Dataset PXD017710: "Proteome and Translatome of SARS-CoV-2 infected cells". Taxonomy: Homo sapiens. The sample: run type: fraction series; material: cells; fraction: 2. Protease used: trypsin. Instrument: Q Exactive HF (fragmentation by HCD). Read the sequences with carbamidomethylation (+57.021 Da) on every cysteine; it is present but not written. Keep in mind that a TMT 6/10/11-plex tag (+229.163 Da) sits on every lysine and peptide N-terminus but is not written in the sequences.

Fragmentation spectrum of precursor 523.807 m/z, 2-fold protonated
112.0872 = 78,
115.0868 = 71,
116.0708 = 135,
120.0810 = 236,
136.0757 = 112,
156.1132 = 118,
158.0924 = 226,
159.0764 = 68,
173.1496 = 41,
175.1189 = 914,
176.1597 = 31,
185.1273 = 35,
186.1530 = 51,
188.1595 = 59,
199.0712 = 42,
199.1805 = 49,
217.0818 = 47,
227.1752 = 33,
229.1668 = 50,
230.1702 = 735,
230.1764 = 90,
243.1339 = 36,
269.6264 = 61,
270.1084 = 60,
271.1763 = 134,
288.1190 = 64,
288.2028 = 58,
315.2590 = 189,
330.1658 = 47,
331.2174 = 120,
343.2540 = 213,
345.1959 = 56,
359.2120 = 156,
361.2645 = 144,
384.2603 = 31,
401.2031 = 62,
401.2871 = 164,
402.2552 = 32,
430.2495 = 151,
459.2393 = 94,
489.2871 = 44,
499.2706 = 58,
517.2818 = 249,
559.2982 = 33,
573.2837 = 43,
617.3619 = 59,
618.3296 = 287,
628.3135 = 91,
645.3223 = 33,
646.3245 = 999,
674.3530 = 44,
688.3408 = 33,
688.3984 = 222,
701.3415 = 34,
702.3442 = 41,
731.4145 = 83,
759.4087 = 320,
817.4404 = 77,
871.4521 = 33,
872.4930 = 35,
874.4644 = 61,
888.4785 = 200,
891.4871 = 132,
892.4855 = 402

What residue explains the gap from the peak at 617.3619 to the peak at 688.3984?
The residue mass of alanine (A) is 71.0371, which matches the gap of 71.0365.

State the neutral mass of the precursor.
1045.599 Da = 2 × (m/z − 1.00728).

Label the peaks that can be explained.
[(175.12, "y_1"), (288.20, "y_2"), (401.29, "y_3"), (617.36, "y_5"), (688.40, "y_6"), (359.21, "b_1"), (430.25, "b_2"), (517.28, "b_3"), (646.32, "b_4"), (759.41, "b_5"), (872.49, "b_6"), (158.09, "y_1-NH3"), (271.18, "y_2-NH3"), (384.26, "y_3-NH3"), (499.27, "b_3-H2O"), (628.31, "b_4-H2O"), (331.22, "a_1"), (402.26, "a_2"), (489.29, "a_3"), (618.33, "a_4"), (731.41, "a_5"), (159.08, "internal AS"), (199.07, "internal SE-H2O"), (199.18, "internal LL-CO"), (217.08, "internal SE"), (227.18, "internal LL"), (243.13, "internal EL"), (270.11, "internal ASE-H2O"), (288.12, "internal ASE"), (330.17, "internal SEL"), (401.20, "internal ASEL"), (112.09, "immonium R-NH3"), (230.17, "cleaved tag")]

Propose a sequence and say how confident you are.
EASELLR
Probability correct: 99%
Next best: none

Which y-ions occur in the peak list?
y1, y2, y3, y5 and y6.

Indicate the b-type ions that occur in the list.
b1, b2, b3, b4, b5 and b6.

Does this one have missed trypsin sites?
Count: 0.